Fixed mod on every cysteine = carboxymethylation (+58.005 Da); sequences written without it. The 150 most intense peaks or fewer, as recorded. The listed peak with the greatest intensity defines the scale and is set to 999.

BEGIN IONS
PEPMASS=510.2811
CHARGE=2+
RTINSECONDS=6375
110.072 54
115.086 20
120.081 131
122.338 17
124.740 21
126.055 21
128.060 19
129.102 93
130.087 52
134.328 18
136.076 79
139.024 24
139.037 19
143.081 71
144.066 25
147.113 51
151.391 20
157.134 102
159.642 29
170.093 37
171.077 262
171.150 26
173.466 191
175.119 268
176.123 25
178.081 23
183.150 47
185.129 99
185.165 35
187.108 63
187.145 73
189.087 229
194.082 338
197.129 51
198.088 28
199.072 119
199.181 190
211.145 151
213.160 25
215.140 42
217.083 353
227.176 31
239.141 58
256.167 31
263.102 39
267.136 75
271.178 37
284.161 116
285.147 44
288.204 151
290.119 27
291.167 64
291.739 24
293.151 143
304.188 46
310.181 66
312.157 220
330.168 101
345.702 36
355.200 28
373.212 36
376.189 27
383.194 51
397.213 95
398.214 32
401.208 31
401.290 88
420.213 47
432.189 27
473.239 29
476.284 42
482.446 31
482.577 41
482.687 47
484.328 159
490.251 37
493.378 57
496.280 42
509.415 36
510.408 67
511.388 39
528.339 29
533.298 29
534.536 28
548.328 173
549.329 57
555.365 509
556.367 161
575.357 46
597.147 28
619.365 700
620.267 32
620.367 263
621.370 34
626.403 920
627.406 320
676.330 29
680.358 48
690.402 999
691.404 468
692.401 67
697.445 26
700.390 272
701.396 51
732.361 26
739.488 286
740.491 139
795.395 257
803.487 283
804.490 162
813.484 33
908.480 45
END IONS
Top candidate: N(deam)TLAAM(ox)LIR - very high
Modified residues: deamidation on N1 and oxidation on M6
Molecular formula: C43H78N12O14S
Precursor error: -0.5 ppm
Explained intensity: 61%
Bonds covered: 7 of 8
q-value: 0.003
Organism: Escherichia coli
Measured neutral mass: 1018.548 Da
Residues the ladder does not order: N1-T2
Labelled peaks: y1 at 175.12, y2 at 288.20, y3 at 401.29, y4 at 548.33, y5 at 619.37, y5^2 at 310.18, y6 at 690.40, y6^2 at 345.70, y7 at 803.49, b2 at 217.08, b3 at 330.17, b4 at 401.21, b7 at 732.36, y2-NH3 at 271.18, y4-CH4SO at 484.33, y5-CH4SO at 555.37, y6-CH4SO at 626.40, y7-CH4SO at 739.49, b2-H2O at 199.07, b3-H2O at 312.16, b4-H2O at 383.19, a2 at 189.09, a4 at 373.21, int. LAA at 256.17, int. AAM(ox) at 290.12, y1 M+1 at 176.12, y4 M+1 at 549.33, y5-CH4SO M+1 at 556.37, y5 M+1 at 620.37, y5 M+2 at 621.37, y6-CH4SO M+1 at 627.41, y6 M+1 at 691.40, y6 M+2 at 692.40, y7-CH4SO M+1 at 740.49, y7 M+1 at 804.49

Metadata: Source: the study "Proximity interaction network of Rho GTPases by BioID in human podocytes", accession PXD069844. In terms of species, the sample is from Homo sapiens. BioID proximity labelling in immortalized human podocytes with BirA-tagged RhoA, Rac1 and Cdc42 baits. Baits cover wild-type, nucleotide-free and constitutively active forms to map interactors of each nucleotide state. Sample details: material: immortalized podocytes, streptavidin pulldown; treatment: BioID bait Rac1; genotype: wild type. Digestion was done with trypsin. Spectra were acquired on Orbitrap Fusion.